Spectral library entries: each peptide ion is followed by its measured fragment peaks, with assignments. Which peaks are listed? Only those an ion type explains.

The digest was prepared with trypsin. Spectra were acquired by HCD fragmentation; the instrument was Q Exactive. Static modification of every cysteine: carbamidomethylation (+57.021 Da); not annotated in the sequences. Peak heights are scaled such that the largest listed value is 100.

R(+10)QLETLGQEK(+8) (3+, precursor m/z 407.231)
101.072	30	immonium Q
102.056	74	immonium E
137.117	84	y1-H2O
155.128	51	y1
266.159	37	y2-H2O
284.170	26	y2
295.175	68	b2
380.265	44	a3
469.250	100	y4
537.304	52	b4
582.335	29	y5
620.340	25	b5-H2O
638.351	31	b5
683.387	23	y6
Est. probability: 99%

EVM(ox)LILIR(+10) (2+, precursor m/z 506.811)
102.056	24	a1
185.128	88	y1
201.124	52	a2
229.119	19	b2
298.213	63	y2
358.145	98	b3-H2O
411.293	100	y3
524.379	68	y4
637.463	62	y5
720.502	51	y6-CH4SO
Est. probability: 99%

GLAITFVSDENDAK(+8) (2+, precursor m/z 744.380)
102.056	19	immonium E
120.081	36	immonium F
143.118	37	a2
155.127	10	y1
157.134	17	internal LA-CO
171.113	67	b2
185.128	19	internal LA
197.129	15	internal IT-H2O
215.139	14	internal IT
226.164	11	y2
242.150	100	b3
249.124	11	internal TF
301.114	5	internal NDA
455.233	12	y4
584.279	13	y5
699.304	13	y6
786.335	41	y7
885.407	20	y8
1032.474	29	y9
1133.522	56	y10
Est. probability: 99%

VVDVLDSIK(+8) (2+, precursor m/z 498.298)
137.117	53	y1-H2O
155.127	31	y1
171.150	100	a2
199.144	26	b2
268.211	7	y2
355.242	12	y3
470.271	9	y4
583.358	18	y5
682.420	10	y6
797.448	53	y7
Est. probability: 99%